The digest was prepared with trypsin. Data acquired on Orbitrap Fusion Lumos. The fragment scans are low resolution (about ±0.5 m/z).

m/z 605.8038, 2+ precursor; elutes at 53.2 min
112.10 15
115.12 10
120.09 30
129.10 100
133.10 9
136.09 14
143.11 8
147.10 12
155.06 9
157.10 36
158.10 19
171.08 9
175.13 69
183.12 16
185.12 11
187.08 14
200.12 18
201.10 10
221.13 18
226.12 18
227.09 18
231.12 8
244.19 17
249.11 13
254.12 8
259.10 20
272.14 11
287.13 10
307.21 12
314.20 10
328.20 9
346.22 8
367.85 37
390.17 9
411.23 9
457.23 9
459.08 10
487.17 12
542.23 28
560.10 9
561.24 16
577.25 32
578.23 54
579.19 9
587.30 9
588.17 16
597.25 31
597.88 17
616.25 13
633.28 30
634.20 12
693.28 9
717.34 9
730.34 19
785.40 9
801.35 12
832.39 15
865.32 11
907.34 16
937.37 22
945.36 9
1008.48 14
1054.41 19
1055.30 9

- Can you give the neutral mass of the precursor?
  It comes to 1209.593 Da, via (m/z − 1.00728) × 2.

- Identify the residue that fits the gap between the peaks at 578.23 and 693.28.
  Measured gap 115.05 versus residue mass 115.03: a match to aspartate (D).

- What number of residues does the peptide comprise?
  A total of 10 residues.

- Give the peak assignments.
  {"Imm-F": 120.09, "a1": 129.10, "y1-H2O": 157.10, "y1": 175.13, "b2-NH3": 287.13, "y5-NH3": 561.24, "y5": 578.23, "y5+i": 579.19, "b5-NH3": 616.25, "b5": 633.28, "b5+i": 634.20, "y6": 693.28, "y8": 907.34, "b8": 937.37, "a9": 1008.48, "y9": 1054.41, "y9+i": 1055.30}

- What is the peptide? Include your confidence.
  1. RFTIDC[Carbamidomethyl]SGVR (very strong)